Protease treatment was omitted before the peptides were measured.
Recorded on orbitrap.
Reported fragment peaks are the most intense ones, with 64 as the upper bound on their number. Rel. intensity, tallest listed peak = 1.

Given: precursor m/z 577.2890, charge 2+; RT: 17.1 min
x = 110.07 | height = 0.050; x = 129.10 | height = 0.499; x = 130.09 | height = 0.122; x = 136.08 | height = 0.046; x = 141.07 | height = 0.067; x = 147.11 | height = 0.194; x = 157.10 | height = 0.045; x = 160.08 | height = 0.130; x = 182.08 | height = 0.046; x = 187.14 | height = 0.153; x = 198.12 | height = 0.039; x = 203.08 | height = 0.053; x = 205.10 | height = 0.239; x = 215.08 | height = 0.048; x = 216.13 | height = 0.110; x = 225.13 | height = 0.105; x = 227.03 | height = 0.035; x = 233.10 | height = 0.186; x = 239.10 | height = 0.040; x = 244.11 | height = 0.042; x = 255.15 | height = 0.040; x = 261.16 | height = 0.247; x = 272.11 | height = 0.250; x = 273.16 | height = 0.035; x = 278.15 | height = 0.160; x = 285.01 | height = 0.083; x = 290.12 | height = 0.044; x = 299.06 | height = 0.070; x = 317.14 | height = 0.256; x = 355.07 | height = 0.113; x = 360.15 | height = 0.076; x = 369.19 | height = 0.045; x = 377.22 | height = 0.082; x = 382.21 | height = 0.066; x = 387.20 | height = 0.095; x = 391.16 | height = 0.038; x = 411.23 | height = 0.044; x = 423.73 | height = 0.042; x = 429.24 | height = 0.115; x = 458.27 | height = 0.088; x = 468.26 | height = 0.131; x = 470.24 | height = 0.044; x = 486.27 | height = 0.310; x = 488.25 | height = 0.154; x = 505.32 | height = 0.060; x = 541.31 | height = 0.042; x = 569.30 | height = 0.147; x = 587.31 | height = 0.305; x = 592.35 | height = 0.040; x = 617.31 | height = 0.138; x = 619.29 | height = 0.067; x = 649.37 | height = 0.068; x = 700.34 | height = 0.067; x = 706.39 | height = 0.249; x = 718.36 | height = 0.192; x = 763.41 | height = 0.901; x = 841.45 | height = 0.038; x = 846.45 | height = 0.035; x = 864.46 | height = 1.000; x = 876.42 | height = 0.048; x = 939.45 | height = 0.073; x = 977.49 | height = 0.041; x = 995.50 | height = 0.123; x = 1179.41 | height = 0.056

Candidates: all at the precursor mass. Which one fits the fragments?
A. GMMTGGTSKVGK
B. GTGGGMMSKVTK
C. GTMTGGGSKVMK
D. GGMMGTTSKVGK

Option C, GTMTGGGSKVMK. A count of matched b and y ions gives 1 for A, 2 for B, 14 for C and 1 for D.

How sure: almost certain, 99%
Annotation:
ion	m/z
y1	147.11
y2	278.15
y3	377.22
y4	505.32
y5	592.35
y6	649.37
y7	706.39
y8	763.41
y8^2	382.21
y9	864.46
y10	995.50
b3	290.12
b4	391.16
b10	876.42
y1-18	129.10
y1-17	130.09
y9-18	846.45
y9-18^2	423.73
y10-18	977.49
b2-18	141.07
b3-18	272.11
internal SK-18	198.12
internal TM-28	205.10
internal TM-18	215.08
internal SK	216.13
internal TM	233.10
internal GSK-18	255.15
internal GSK	273.16